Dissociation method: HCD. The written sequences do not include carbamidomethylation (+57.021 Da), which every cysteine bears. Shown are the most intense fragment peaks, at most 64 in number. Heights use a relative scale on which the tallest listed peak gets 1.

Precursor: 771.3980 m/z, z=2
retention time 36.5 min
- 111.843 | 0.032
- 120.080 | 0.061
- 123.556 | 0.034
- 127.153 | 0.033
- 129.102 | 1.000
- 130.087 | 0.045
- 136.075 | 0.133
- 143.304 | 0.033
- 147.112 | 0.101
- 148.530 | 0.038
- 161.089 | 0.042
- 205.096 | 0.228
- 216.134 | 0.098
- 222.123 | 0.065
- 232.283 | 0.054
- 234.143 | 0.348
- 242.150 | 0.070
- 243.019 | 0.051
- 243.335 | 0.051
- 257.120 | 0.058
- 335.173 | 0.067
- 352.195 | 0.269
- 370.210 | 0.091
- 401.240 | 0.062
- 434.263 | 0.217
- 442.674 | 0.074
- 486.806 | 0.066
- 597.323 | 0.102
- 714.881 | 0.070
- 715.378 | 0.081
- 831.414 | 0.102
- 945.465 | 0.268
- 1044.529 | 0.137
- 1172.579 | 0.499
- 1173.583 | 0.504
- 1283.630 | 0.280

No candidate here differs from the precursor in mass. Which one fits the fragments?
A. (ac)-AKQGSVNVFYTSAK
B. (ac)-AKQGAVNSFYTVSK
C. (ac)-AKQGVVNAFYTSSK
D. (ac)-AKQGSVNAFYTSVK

B
Matches (b and y ions) = 5 for A, 11 for B, 6 for C and 8 for D.

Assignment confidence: confident, 99%
Matched peaks:
129.102: y1-H2O
1173.583: y11 iso1
1172.579: y11
234.143: y2
1283.630: y12-NH3
352.195: b3-H2O
945.465: b9
434.263: y4
1044.529: y9
136.075: Y immonium
597.323: y5
831.414: y7
147.112: y1
216.134: y2-H2O
370.210: b3
715.378: y13++ iso1
714.881: y13++
242.150: b2
120.080: F immonium
130.087: y1-NH3